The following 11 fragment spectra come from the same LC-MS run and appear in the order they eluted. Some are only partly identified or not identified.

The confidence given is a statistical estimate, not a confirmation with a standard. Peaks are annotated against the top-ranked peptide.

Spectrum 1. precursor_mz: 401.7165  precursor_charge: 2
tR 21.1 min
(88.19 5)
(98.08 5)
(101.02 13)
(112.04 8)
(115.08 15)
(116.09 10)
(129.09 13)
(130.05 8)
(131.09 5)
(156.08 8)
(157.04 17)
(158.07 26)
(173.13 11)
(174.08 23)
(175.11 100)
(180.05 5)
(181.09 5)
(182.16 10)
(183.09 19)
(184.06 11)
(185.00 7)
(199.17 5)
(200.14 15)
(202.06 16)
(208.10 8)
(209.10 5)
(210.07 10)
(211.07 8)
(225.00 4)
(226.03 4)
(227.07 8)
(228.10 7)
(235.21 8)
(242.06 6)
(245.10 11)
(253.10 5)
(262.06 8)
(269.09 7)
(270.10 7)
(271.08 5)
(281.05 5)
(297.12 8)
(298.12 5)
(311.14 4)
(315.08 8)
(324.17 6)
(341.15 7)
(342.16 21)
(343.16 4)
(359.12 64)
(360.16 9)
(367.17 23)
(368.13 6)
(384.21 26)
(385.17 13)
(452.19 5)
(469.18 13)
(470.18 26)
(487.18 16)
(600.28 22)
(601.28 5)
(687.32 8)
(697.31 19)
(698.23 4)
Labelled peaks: 157.04 y(1)-H2O | 158.07 y(1)-NH3 | 174.08 a(2) | 175.11 y(1) | 202.06 b(2) | 245.10 y(2)-NH3 | 262.06 y(2) | 297.12 b(3)-H2O | 315.08 b(3) | 341.15 y(3)-H2O | 342.16 y(3)-NH3 | 359.12 y(3) | 360.16 y(3) isotope | 469.18 y(4)-H2O | 470.18 y(4)-NH3 | 487.18 y(4) | 600.28 y(5) | 601.28 y(5) isotope | 687.32 y(6)
Suggested sequence: NSLQPSR selected as M+1
Confidence in the match: high, 99%
Modified residues: none | Explained intensity: 51%

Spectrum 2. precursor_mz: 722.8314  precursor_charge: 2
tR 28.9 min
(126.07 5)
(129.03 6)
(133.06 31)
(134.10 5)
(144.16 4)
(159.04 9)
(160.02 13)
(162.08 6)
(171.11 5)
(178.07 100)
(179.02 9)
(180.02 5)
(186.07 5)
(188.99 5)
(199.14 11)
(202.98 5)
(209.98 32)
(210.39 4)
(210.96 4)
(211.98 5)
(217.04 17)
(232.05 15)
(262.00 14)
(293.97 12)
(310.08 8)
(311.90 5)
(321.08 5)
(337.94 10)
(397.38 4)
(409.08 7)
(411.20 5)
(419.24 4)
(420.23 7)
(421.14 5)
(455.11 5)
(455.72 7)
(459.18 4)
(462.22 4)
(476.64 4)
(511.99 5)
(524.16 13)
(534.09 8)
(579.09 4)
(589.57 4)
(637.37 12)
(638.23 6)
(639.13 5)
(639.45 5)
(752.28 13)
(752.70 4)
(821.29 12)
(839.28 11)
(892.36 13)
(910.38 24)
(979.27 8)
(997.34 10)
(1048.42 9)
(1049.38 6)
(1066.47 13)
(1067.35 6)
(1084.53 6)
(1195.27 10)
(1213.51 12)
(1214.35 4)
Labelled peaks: 133.06 y(1) | 232.05 y(2) | 310.08 a(3) | 321.08 b(3)-NH3 | 524.16 b(4) | 637.37 b(5) | 638.23 b(5) isotope | 752.28 b(6) | 821.29 b(7)-H2O | 839.28 b(7) | 892.36 b(8)-H2O | 910.38 b(8) | 997.34 b(9) | 1066.47 b(10)-H2O | 1067.35 b(10)-H2O isotope | 1084.53 b(10) | 1213.51 b(11) | 1214.35 b(11) isotope
Suggested sequence: ISHE[Carbamidomethyl]LDSASSEVN
Confidence in the match: low, 40%
Could also be: ISH[Carbamidomethyl]ELDSASSEVN [very low, 15%]; [Carbamidomethyl]-ISHELDSASSEVN [very low, 15%]
The peaks do not settle the modification site.

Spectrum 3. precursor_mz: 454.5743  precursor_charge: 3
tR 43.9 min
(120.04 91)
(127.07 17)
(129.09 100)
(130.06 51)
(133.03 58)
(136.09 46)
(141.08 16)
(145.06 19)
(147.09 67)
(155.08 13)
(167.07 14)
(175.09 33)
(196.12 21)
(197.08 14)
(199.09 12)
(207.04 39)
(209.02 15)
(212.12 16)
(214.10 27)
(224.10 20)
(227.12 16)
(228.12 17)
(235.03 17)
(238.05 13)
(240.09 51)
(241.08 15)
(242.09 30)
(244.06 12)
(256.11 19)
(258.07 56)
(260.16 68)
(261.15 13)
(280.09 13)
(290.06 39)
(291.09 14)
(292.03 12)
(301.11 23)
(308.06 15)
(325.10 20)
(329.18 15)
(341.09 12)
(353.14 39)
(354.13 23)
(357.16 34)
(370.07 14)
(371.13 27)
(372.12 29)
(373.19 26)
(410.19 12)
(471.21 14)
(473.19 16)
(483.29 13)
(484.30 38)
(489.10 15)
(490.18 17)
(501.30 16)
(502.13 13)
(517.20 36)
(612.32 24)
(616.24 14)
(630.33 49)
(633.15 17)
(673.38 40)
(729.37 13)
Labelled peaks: 129.09 y(1)-H2O | 145.06 a(1) | 147.09 y(1) | 260.16 y(2) | 301.11 b(2) | 372.12 b(3) | 373.19 y(3) | 473.19 b(4) | 483.29 y(4)-H2O | 501.30 y(4) | 630.33 y(5) | 633.15 b(5) | 729.37 y(6)
Suggested sequence: [Carbamidomethyl]-DKATC[Carbamidomethyl]VEQILK
Confidence in the match: very low, 30%
Could also be: D[Carbamidomethyl]KATC[Carbamidomethyl]VEQILK [very low, 25%]; DK[Carbamidomethyl]ATC[Carbamidomethyl]VEQILK [very low, 10%]
The peaks do not settle the modification site.

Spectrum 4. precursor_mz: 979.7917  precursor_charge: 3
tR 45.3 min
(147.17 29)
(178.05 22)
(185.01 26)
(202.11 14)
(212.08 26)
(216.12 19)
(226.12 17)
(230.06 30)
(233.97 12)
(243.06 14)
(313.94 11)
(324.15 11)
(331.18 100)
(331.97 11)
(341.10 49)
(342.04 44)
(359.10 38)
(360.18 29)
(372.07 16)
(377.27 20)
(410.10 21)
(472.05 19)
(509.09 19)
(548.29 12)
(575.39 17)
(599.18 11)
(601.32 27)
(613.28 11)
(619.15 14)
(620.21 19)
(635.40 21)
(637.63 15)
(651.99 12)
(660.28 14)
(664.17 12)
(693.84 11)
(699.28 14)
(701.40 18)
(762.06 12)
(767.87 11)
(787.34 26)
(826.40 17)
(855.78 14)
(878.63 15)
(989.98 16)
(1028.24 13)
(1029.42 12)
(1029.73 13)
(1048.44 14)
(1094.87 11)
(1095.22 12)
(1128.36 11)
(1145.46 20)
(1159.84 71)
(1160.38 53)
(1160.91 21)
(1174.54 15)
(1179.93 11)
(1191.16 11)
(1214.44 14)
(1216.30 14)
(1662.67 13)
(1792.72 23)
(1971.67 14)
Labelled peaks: 147.17 y(1) | 202.11 a(2) | 212.08 b(2)-H2O | 216.12 y(2)-H2O | 230.06 b(2) | 233.97 y(2) | 331.18 y(3) | 359.10 b(3)-H2O | 377.27 b(3) | 601.32 b(5)-H2O | 619.15 b(5) | 660.28 y(18)³⁺ or b(12)²⁺ | 699.28 b(6)-NH3 | 787.34 y(7) | 826.40 b(7)-H2O | 989.98 y(18)²⁺ | 1145.46 b(10) | 1159.84 y(21)²⁺ | 1214.44 b(11)-H2O | 1792.72 y(16)
Suggested sequence: QTFLEPQN[Deamidated]SVSSEETDDNKQNTLPSK
Confidence in the match: medium, 65%
Could also be: QTFLEPQ[Deamidated]NSVSSEETDDNKQNTLPSK [very low, 15%]
The peaks do not settle the modification site.

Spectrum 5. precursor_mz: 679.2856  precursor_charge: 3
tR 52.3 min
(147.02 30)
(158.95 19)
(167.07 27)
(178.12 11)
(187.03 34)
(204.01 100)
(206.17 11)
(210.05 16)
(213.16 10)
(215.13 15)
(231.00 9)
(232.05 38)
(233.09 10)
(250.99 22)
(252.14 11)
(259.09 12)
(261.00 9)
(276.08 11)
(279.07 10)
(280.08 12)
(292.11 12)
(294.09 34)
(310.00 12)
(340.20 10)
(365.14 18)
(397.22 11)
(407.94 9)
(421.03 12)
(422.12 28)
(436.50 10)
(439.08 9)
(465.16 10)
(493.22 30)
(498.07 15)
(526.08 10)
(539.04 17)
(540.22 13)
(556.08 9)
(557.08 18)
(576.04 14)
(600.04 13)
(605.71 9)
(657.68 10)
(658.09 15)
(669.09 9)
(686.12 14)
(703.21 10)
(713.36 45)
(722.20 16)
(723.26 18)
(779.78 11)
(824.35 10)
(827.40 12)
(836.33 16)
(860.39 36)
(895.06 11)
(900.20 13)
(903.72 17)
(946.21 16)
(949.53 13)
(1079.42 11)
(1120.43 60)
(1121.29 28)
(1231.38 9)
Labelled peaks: 147.02 y(1) | 204.01 a(2) | 232.05 b(2) | 276.08 y(2)-H2O | 294.09 y(2) | 365.14 y(3) | 422.12 y(4) | 493.22 y(5) | 498.07 b(8)-H2O²⁺ | 576.04 b(5)-NH3 | 713.36 y(7) | 722.20 y(12)²⁺ | 779.78 y(13)²⁺ | 827.40 b(14)-H2O²⁺ | 836.33 b(14)²⁺ | 860.39 y(8) | 1120.43 y(10) | 1121.29 y(10) isotope
Suggested sequence: C[Carbamidomethyl]AC[Carbamidomethyl]SNH[Carbamidomethyl]EPYFGYAGAFK
Confidence in the match: low, 55%
Could also be: C[Carbamidomethyl]AC[Carbamidomethyl]SNHE[Carbamidomethyl]PYFGYAGAFK [very low, 15%]
The peaks do not settle the modification site.

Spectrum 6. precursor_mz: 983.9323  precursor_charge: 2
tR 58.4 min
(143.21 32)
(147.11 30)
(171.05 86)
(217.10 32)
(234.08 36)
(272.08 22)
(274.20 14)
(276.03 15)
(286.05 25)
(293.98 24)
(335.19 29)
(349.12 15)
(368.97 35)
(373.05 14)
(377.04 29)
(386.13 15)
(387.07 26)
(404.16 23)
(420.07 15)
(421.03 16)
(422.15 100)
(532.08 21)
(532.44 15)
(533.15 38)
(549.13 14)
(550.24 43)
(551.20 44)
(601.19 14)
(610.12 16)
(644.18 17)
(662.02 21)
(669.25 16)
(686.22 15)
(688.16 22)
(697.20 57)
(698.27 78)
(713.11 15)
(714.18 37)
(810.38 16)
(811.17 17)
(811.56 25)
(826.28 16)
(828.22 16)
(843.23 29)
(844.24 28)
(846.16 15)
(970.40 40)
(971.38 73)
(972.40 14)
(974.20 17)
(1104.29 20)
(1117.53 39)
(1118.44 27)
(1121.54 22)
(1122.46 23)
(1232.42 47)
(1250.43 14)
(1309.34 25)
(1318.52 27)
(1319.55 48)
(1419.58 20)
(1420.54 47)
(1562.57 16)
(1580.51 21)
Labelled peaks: 143.21 a(2) | 147.11 y(1) | 171.05 b(2) | 217.10 y(2)-NH3 | 234.08 y(2) | 272.08 b(3) | 335.19 y(3) | 387.07 b(4) | 404.16 y(4)-H2O | 422.15 y(4) | 533.15 y(5)-NH3 | 550.24 y(5) | 697.20 y(6) | 810.38 y(7) | 970.40 y(8) | 1117.53 y(9) | 1118.44 y(9) isotope | 1232.42 y(10) | 1319.55 y(11) | 1420.54 y(12) | 1562.57 y(13)-H2O | 1580.51 y(13)
Suggested sequence: AVTDC[Carbamidomethyl]TSN[Deamidated]FC[Carbamidomethyl]LFQSTSK
Confidence in the match: fairly high, 95%
Modified residues: carbamidomethylation on C5, deamidation on N8 and carbamidomethylation on C10 | Explained intensity: 47%

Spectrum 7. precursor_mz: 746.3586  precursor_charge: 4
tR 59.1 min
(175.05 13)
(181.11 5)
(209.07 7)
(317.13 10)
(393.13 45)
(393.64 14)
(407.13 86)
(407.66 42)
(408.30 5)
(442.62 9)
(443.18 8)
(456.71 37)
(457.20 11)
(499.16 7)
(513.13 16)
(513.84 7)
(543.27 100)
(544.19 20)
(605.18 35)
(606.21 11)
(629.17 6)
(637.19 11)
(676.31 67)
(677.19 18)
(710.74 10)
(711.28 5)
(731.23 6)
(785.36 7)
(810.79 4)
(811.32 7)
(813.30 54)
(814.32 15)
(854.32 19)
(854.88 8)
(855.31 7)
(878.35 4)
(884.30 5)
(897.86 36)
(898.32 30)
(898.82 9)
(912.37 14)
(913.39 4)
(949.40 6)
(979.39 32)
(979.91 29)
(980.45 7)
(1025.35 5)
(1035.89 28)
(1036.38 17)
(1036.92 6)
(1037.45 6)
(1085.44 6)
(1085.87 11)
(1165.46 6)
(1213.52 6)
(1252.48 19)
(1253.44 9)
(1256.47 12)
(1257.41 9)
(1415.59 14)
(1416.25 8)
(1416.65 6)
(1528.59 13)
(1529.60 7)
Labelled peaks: 175.05 y(1) | 181.11 b(2)²⁺ | 317.13 y(3) | 407.13 b(6)²⁺ | 456.71 b(7)²⁺ | 513.13 b(8)²⁺ | 543.27 y(5) | 544.19 y(5) isotope | 605.18 b(4) | 606.21 b(4) isotope | 676.31 b(5) | 677.19 b(5) isotope | 710.74 y(12)²⁺ | 785.36 a(6) | 811.32 y(14)²⁺ | 813.30 b(6) | 814.32 y(7) | 854.32 y(15)²⁺ | 897.86 y(16)²⁺ | 912.37 b(7) | 913.39 b(7) isotope | 979.39 y(17)²⁺ | 1025.35 b(8) | 1035.89 y(18)²⁺ | 1085.87 y(19)²⁺ | 1256.47 y(11)-NH3 | 1257.41 y(11)-NH3 isotope
Suggested sequence: [Carbamidomethyl]-FREDAHVLYSSEAFPTNFRDPEAAR
Confidence in the match: medium, 65%

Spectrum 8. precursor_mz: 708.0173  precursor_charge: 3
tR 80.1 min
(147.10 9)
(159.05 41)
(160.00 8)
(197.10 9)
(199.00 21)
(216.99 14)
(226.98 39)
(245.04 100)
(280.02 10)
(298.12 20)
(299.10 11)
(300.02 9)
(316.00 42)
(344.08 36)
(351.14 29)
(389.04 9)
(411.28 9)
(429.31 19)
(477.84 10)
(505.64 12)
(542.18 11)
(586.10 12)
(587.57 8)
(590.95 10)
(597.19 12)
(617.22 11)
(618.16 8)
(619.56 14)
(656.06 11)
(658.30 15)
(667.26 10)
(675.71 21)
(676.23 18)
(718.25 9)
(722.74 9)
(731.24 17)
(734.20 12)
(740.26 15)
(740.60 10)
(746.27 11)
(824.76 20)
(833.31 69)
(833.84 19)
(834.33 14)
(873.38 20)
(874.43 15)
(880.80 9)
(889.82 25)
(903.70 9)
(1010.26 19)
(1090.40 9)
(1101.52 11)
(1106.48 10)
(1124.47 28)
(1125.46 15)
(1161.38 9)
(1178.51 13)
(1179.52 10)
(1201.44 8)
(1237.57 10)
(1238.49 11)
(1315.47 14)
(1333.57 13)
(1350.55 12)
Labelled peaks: 147.10 y(1) | 159.05 imm. W | 216.99 a(2) | 226.98 b(2)-H2O | 245.04 b(2) | 316.00 a(3) | 344.08 b(3) | 351.14 y(3) | 505.64 y(8)²⁺ | 619.56 y(10)²⁺ | 675.71 y(11)²⁺ | 740.26 y(12)²⁺ | 833.31 y(13)²⁺ | 873.38 y(7) | 889.82 y(14)²⁺ | 1106.48 y(9)-H2O | 1124.47 y(9) | 1125.46 y(9) isotope | 1237.57 y(10) | 1333.57 y(11)-NH3 | 1350.55 y(11)
Suggested sequence: EDVIWELLNHAQEH[Carbamidomethyl]FGK
Confidence in the match: low, 45%
Could also be: EDVIWELLNHAQE[Carbamidomethyl]HFGK [very low, 15%]; EDVIWELLNH[Carbamidomethyl]AQEHFGK [very low, 10%]
The peaks do not settle the modification site.

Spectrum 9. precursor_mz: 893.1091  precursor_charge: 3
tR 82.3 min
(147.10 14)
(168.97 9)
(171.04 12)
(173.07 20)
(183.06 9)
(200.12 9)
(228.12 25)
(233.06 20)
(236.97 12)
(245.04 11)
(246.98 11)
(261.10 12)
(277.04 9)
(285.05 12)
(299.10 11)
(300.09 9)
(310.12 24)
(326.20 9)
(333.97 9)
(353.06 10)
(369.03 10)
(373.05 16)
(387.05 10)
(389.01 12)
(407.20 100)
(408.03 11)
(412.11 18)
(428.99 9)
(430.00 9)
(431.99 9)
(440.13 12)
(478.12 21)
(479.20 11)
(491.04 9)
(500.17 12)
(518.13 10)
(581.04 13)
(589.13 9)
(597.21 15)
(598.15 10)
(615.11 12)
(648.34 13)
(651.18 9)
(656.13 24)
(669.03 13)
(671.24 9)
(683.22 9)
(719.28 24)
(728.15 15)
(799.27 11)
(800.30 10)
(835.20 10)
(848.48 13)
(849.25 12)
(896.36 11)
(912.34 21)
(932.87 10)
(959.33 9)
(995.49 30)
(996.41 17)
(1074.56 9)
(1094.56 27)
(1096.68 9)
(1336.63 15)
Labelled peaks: 147.10 y(1) | 200.12 a(2) | 228.12 b(2) | 299.10 b(3) | 310.12 y(2) | 407.20 y(3) | 408.03 y(3) isotope | 478.12 y(4) | 648.34 y(6) | 669.03 y(13)²⁺ | 671.24 b(13)²⁺ | 719.28 y(7) | 848.48 y(8) | 896.36 b(9)-NH3 | 995.49 y(9) | 996.41 y(9) isotope | 1094.56 y(10) | 1336.63 y(13)
Suggested sequence: [Carbamyl]-AIANNEADAISLDGGQVFEAGLAPYK
Confidence in the match: medium, 80%

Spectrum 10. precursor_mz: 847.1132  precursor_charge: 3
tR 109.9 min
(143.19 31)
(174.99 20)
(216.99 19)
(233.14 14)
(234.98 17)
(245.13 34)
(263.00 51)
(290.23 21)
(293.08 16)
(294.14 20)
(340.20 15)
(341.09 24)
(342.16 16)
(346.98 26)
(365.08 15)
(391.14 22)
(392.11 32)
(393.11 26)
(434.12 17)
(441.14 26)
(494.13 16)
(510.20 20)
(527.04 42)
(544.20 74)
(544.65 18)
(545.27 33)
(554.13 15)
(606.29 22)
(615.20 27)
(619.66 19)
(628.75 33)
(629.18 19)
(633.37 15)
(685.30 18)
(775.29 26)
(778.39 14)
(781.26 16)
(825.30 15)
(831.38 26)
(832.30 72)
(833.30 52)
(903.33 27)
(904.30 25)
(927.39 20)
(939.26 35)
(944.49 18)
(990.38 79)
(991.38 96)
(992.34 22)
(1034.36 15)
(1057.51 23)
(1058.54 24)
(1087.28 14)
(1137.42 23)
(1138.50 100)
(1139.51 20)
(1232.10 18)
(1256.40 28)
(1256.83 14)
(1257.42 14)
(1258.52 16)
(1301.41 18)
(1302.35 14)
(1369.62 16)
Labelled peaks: 143.19 a(1) | 290.23 a(2) | 294.14 y(2) | 441.14 y(3) | 554.13 y(4) | 619.66 b(10)-H2O²⁺ | 628.75 b(10)²⁺ | 685.30 b(11)²⁺ | 781.26 b(6)-H2O | 831.38 y(6) | 927.39 b(7) or y(7)-NH3 | 944.49 y(7) | 1057.51 y(8) | 1256.40 b(10) | 1369.62 b(11)
Suggested sequence: [Carbamidomethyl]-LFNDHDQLTDLILLNYIFFK
Confidence in the match: low, 50%
Could also be: LFNDH[Carbamidomethyl]DQLTDLILLNYIFFK [very low, 10%]; LFND[Carbamidomethyl]HDQLTDLILLNYIFFK [very low, 5%]
The peaks do not settle the modification site.

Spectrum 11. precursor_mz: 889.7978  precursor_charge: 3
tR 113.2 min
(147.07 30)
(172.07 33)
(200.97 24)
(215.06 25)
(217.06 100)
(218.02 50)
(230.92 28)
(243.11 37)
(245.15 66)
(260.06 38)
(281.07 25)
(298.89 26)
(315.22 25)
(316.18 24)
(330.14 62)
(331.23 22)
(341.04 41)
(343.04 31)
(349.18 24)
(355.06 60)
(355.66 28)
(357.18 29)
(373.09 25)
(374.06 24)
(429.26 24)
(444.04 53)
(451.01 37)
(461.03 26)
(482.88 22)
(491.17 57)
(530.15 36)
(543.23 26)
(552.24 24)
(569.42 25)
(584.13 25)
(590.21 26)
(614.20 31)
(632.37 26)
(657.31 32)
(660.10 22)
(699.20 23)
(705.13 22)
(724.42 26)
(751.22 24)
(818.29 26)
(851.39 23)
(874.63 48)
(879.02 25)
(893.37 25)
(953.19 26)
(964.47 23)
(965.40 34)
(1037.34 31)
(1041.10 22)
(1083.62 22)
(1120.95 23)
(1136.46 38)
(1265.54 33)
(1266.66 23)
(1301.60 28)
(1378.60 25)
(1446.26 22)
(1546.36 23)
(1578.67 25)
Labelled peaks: 147.07 y(1) | 217.06 a(2) | 230.92 y(4)²⁺ or b(4)²⁺ | 245.15 b(2) | 260.06 y(2) | 355.06 y(3)-H2O | 373.09 y(3) | 461.03 b(4) | 874.63 y(7) | 965.40 b(17)²⁺ | 1037.34 y(8) | 1136.46 y(9) | 1265.54 y(10) | 1266.66 y(10) isotope | 1378.60 y(11) | 1578.67 y(13)
Suggested sequence: MLTDLESAINSLIEVYHNYSLLK selected as M+1
Confidence in the match: high, 99%
Modified residues: none | Explained intensity: 31%

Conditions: The digesting enzyme was trypsin. Precursor fragmentation: HCD. Fragment m/z values are accurate only to about 0.5.